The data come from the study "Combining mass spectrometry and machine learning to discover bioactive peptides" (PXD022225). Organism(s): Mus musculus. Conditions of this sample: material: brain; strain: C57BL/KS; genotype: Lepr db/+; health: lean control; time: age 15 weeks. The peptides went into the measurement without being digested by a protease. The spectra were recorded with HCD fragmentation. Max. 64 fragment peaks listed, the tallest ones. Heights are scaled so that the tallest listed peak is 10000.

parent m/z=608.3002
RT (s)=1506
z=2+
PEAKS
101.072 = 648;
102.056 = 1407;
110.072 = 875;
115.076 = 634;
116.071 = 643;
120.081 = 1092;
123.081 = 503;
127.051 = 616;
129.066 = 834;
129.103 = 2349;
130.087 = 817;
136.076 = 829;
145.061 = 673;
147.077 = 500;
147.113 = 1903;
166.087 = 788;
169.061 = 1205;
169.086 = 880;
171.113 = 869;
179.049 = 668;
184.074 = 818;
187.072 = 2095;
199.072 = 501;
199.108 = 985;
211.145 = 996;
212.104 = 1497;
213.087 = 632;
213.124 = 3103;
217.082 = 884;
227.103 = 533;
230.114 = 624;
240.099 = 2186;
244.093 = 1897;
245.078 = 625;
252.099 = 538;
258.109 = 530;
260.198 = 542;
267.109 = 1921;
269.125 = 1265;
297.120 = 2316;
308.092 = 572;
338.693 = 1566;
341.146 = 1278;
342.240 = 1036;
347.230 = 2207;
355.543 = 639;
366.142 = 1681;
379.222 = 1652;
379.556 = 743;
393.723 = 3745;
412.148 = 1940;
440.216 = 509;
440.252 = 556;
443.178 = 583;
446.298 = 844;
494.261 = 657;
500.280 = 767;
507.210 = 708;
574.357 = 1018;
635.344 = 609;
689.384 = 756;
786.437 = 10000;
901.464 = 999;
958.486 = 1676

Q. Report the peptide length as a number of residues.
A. 12 residues long.

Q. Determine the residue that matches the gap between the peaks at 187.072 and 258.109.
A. Measured gap 71.037 versus residue mass 71.037: a match to alanine (A).

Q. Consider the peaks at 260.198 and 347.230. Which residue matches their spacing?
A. Measured gap 87.032 versus residue mass 87.032: a match to serine (S).

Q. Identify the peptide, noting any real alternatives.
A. EGAGDPDQVSLK
How sure: 99%

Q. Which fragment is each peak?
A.
147.113,y1
260.198,y2
347.230,y3
446.298,y4
574.357,y5
689.384,y6
786.437,y7
393.723,y7++
901.464,y8
958.486,y9
187.072,b2
258.109,b3
129.103,y1-H2O
130.087,y1-NH3
169.061,b2-H2O
240.099,b3-H2O
297.120,b4-H2O
412.148,b5-H2O
102.056,a1
230.114,a3
129.066,int(GA)
213.087,int(DP)
244.093,int(DQ)
341.146,int(PDQ)
440.216,int(PDQV)
101.072,immonium Q